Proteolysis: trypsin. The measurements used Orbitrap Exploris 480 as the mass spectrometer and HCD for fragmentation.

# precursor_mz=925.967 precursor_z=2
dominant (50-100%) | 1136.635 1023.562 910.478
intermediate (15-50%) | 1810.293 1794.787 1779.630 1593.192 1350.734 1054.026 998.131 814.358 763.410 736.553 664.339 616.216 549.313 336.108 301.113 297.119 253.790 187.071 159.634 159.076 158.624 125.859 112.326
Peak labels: a2 (159.076), b2 (187.071), internal GQD (301.113), y4 (549.313), b6 (616.216), y5 (664.339), y6 (763.410), y7 (910.478), y8 (1023.562), y9 (1136.635), y11 (1350.734)
Peptide: DAEGQDVLLFVDNIFR (firm, 99%)
Elemental formula: C83H127N21O27 | Explained intensity: 63% | Bonds covered: 9 of 15